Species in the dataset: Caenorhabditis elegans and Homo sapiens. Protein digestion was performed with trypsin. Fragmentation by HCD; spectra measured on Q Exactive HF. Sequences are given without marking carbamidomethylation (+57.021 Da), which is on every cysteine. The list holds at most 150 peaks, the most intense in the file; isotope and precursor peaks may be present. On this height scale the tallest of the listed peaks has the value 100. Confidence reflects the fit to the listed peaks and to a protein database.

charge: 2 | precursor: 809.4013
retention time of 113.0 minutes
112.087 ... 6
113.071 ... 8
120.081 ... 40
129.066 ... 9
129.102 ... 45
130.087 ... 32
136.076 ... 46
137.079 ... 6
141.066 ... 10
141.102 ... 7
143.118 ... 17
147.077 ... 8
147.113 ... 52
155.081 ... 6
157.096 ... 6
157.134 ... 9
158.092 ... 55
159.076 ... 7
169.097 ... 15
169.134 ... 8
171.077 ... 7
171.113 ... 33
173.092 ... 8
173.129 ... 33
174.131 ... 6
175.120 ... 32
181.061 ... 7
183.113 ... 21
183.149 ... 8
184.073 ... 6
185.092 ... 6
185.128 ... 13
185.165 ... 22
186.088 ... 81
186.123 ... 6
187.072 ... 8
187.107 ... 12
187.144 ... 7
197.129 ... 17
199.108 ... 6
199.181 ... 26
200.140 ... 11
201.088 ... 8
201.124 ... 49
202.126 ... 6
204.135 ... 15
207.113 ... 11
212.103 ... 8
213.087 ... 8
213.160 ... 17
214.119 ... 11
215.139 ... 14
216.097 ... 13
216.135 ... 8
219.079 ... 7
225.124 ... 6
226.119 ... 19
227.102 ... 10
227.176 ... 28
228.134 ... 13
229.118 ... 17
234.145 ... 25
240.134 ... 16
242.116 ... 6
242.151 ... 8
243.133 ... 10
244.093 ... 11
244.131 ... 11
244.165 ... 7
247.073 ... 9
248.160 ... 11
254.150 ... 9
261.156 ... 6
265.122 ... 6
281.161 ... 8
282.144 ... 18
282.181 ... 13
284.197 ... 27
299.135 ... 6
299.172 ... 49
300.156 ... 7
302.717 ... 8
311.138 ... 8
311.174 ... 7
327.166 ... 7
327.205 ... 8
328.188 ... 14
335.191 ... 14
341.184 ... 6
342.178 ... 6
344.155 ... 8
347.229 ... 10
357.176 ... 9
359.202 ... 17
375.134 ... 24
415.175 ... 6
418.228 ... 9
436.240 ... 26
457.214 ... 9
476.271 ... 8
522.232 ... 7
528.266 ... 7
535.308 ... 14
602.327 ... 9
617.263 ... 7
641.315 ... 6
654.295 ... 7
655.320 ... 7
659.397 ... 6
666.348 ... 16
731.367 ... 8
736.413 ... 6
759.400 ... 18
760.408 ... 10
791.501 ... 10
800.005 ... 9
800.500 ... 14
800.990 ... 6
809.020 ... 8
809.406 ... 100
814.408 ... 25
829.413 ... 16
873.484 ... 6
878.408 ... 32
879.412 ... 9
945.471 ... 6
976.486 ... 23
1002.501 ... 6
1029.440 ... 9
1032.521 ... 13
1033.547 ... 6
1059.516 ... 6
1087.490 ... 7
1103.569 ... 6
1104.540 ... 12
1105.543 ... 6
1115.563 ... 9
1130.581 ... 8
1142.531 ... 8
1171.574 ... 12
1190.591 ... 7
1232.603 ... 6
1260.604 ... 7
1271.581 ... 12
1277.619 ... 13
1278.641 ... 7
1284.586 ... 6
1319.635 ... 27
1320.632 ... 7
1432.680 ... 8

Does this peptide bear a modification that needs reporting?
None to report.

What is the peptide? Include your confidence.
{"NAISQQFYMVTSTK": "99%"}

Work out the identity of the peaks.
147.113 = y1; 248.160 = y2; 335.191 = y3; 436.240 = y4; 535.308 = y5; 666.348 = y6; 829.413 = y7; 976.486 = y8; 1104.540 = y9; 1232.603 = y10; 1319.635 = y11; 186.088 = b2; 299.172 = b3; 129.102 = y1-H2O; 130.087 = y1-NH3; 418.228 = y4-H2O; 281.161 = b3-H2O; 282.144 = b3-NH3; 158.092 = a2; 809.406 = prec++; 344.155 = SQQ internal; 120.081 = imm(F); 136.076 = imm(Y); 137.079 = imm(Y) isotope; 1105.543 = y9 isotope; 1320.632 = y11 isotope

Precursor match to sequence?
Using the theoretical m/z of 809.4007, one obtains an error of +0.7 ppm.

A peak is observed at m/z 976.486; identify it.
That peak, m/z 976.486, is y8: the last 8 residues (FYMVTSTK), charge 1+.